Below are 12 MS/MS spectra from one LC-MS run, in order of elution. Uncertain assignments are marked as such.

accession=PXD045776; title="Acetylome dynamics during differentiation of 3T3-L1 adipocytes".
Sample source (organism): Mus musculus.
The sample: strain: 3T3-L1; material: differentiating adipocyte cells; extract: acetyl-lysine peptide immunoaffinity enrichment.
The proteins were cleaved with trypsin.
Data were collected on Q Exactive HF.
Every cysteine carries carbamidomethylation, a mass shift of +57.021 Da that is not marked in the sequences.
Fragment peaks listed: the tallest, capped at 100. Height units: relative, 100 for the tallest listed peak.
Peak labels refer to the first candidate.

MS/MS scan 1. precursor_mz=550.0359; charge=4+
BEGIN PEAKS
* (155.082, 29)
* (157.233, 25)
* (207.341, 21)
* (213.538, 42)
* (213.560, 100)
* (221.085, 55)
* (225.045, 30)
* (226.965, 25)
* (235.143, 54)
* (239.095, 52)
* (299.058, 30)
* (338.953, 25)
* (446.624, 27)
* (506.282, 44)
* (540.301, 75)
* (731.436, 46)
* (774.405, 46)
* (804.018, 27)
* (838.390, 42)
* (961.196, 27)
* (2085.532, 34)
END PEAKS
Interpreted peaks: 506.28 y4+, 731.44 y6+ +PK, 540.30 y10++, 155.08 b2+ +PG
Suggested sequence: PGGPKPGGGPGMGAPGGHPKPPHR
Assignment confidence: possible, 60%
Competing matches: none of these (possible, 40%)

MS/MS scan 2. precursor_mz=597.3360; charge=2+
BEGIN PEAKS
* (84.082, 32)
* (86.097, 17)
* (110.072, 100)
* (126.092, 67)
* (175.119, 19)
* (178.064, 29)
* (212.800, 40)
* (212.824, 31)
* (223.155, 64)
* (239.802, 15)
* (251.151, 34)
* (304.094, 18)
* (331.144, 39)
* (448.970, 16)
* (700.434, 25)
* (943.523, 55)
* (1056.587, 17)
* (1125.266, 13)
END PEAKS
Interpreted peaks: 175.12 y1+ +R, 700.43 y5+, 943.52 y7+ +QD, 251.15 b2+ +HI, 223.16 a2+, 86.10 imm. L/I, 110.07 imm. H
Suggested sequence: HIQDEK[Propionyl]LVR
Assignment confidence: probable, 85%
Competing matches: none of these (unlikely, 15%)

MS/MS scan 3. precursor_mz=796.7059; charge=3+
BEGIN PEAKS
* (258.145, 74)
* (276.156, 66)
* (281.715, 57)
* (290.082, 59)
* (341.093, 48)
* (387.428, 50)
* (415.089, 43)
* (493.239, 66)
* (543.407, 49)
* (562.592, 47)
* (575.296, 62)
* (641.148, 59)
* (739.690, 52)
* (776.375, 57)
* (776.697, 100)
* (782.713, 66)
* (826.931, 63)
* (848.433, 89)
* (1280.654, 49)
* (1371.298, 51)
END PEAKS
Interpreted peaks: 276.16 y2+ +EK, 575.30 y5+ +AEV, 848.43 y7+ +CI, 493.24 y8++ +H, 826.93 y14++, 290.08 b2+ +EC, 258.15 y2-H2O+
Suggested sequence: ECCDK[Acetyl]PLLEKSHCIAEVEK via the M+1 peak
Assignment confidence: likely, 65%
Competing matches: none of these (unlikely, 35%)

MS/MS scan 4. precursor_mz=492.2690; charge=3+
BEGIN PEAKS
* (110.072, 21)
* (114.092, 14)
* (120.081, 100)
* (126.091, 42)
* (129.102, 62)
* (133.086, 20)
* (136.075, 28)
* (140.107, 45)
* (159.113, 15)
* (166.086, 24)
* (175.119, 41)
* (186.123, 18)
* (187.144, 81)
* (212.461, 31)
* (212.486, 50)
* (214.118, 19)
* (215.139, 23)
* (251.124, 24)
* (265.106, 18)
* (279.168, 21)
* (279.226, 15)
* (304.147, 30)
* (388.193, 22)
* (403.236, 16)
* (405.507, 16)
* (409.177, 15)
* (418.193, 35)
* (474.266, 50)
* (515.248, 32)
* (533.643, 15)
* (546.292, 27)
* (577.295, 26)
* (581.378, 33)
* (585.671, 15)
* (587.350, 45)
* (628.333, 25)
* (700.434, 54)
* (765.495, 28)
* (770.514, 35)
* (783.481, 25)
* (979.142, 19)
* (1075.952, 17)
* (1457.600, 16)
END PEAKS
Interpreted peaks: 175.12 y1+ +R, 474.27 y3+ +K[Propionyl]D, 587.35 y4+ +L, 700.43 y5+ +L, 418.19 b4+, 515.25 b5+ +P, 628.33 b6+ +I
Suggested sequence: SKSDPIM[Oxidation]LLK[Propionyl]DR
Assignment confidence: probable, 90%

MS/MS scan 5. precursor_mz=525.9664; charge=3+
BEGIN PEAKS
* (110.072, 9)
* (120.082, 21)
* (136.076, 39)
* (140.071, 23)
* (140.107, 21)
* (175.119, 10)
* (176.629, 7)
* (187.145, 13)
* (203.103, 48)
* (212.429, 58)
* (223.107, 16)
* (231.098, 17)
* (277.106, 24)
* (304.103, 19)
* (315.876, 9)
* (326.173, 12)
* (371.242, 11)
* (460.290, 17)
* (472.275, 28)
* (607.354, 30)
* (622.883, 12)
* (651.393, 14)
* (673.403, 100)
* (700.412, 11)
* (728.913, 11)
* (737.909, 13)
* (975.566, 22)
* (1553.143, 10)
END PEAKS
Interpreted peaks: 175.12 y1+ +R, 460.29 y3+ +TK[Propionyl], 607.35 y4+ +F, 975.57 y8+, 622.88 y10++ +IR, 673.40 y11++ +T, 231.10 b2+ +TE, 728.91 y12-H2O++, 203.10 a2+, 371.24 internal TIR, 120.08 imm. F
Suggested sequence: TETIRPASIFTK[Propionyl]R
Assignment confidence: probable, 85%
Competing matches: none of these (unlikely, 15%)

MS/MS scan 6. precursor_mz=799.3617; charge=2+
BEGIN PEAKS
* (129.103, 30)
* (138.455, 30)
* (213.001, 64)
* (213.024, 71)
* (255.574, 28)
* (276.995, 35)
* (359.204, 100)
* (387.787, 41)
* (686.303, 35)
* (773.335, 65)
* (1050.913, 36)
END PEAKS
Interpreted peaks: 359.20 y3+ +PSR, 686.30 y6+ +PDD, 773.34 y7+ +S
Suggested sequence: YDLDFK[Acetyl]SPDDPSR via the M+1 peak
Assignment confidence: possible, 55%
Competing matches: none of these (possible, 45%)

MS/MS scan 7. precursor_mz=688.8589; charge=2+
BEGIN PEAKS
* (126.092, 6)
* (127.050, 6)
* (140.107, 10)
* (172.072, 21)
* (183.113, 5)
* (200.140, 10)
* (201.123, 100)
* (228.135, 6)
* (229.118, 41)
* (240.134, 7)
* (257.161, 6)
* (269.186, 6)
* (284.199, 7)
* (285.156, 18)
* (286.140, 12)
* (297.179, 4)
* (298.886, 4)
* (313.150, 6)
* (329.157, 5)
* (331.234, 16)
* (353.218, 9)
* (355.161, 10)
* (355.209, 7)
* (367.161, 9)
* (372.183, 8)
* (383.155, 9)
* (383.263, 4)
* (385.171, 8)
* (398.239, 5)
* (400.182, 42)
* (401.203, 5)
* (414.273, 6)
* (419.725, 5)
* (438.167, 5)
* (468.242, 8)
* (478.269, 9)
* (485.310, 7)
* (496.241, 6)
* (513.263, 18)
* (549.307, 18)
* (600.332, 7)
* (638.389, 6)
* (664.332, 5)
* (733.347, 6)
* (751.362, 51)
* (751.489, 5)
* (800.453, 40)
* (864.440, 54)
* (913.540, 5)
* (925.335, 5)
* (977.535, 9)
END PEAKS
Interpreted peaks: 331.23 y2+ +K[Propionyl]K, 478.27 y3+ +M[Oxidation], 549.31 y4+ +A, 664.33 y5+ +D, 751.36 y6+ +S, 864.44 y7+ +I, 977.54 y8+ +I, 229.12 b2+ +DI, 286.14 b3+ +G, 400.18 b4+ +N, 513.26 b5+ +I, 414.27 y3-CH4SO+, 485.31 y4-CH4SO+, 600.33 y5-CH4SO+, 733.35 y6-H2O+, 800.45 y7-CH4SO+, 913.54 y8-CH4SO+, 383.16 b4-NH3+, 496.24 b5-NH3+, 201.12 a2+, 172.07 internal GN, 200.14 internal NI-CO, 228.14 internal NI, 285.16 internal IGN, 398.24 internal IGNI
Suggested sequence: DIGNIISDAM[Oxidation]K[Propionyl]K
Assignment confidence: likely, 80%
Competing matches: DIGNIISDAM[Oxidation]KK[Propionyl] (unlikely, 5%)

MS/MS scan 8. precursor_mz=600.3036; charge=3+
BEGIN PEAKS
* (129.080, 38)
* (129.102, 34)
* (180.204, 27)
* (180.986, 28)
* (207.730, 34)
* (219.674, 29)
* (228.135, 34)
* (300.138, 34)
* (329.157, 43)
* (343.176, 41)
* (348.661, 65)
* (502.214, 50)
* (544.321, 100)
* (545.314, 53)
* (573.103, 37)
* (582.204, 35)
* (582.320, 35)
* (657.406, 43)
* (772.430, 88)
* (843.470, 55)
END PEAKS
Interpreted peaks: 544.32 y5+, 657.41 y6+ +L, 772.43 y7+ +D, 843.47 y8+ +A, 502.21 b4+
Suggested sequence: PMCIPPPYADLGK[Acetyl]AAR
Assignment confidence: probable, 90%

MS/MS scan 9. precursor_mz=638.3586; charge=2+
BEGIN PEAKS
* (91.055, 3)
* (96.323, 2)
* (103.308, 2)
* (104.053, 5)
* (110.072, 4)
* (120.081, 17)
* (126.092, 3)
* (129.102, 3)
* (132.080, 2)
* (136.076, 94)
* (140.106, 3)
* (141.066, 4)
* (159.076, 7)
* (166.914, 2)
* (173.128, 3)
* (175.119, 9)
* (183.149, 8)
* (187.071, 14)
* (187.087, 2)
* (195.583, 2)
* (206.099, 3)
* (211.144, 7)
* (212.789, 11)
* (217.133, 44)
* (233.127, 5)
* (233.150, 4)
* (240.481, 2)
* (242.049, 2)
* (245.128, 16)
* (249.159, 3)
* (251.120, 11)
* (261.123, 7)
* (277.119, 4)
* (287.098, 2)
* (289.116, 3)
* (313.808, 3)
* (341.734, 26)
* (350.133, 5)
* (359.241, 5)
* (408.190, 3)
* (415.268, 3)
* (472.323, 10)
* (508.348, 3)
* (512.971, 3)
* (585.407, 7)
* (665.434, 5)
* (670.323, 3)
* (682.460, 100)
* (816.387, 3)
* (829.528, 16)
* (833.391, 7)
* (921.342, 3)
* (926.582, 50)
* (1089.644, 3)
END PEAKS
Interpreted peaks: 175.12 y1+ +R, 359.24 y2+ +K[Propionyl], 472.32 y3+ +I, 585.41 y4+ +L, 682.46 y5+ +P, 341.73 y5++, 829.53 y6+ +F, 415.27 y6++, 926.58 y7+ +P, 1089.64 y8+ +Y, 187.07 b2+ +GE, 350.13 b3+ +Y, 665.43 y5-NH3+, 159.08 a2+, 183.15 internal PL-CO, 211.14 internal PL, 217.13 internal PF-CO, 233.13 internal YP-CO, 245.13 internal PF, 261.12 internal YP, 408.19 internal YPF, 508.35 internal PLIK[Propionyl], 120.08 imm. F, 136.08 imm. Y
Suggested sequence: GEYPFPLIK[Propionyl]R
Assignment confidence: probable, 90%

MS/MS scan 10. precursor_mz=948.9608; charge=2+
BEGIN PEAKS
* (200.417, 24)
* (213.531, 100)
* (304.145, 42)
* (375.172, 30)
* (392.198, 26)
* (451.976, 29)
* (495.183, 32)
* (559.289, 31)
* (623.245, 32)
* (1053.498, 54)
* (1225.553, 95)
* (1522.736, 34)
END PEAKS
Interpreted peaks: 495.18 y3+ +CCR, 623.25 y4+ +Q, 1053.50 y8+, 1225.55 y10+ +GD, 1522.74 y12+ +K[Propionyl]L, 375.17 b3+ +NIM[Oxidation], 559.29 b4+ +K[Propionyl]
Suggested sequence: NIM[Oxidation]K[Propionyl]LGDGLFLQCCR
Assignment confidence: possible, 40%
Competing matches: none of these (possible, 60%)

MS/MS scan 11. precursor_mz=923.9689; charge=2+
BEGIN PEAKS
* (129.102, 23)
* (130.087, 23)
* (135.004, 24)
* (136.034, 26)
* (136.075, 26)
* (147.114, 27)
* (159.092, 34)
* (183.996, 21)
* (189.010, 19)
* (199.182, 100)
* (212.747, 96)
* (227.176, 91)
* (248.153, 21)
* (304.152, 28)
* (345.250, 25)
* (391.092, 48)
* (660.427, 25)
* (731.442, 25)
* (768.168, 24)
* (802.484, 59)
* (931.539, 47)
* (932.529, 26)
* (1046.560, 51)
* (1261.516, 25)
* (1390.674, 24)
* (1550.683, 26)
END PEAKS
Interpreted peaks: 147.11 y1+ +K, 345.25 y3+ +VV, 731.44 y6+ +AK[Propionyl]M, 802.48 y7+ +A, 931.54 y8+ +E, 1046.56 y9+ +D, 227.18 b2+ +IL, 129.10 y1-H2O+, 130.09 y1-NH3+, 199.18 a2+, 391.09 internal CDD
Suggested sequence: ILACDDLDEAAK[Propionyl]MVVK
Assignment confidence: possible, 40%
Competing matches: none of these (possible, 60%)

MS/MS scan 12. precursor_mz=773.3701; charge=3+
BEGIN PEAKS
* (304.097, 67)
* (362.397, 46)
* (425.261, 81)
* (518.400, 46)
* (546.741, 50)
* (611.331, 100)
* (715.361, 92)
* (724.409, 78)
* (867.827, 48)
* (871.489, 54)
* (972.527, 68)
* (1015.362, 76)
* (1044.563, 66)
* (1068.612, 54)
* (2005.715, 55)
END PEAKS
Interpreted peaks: 425.26 y3+ +HIR, 611.33 y5+ +AD, 724.41 y6+ +I, 871.49 y7+ +F, 972.53 y8+ +T, 1015.36 b8+
Suggested sequence: EGYDHSYYFIATFIADHIR
Assignment confidence: probable, 90%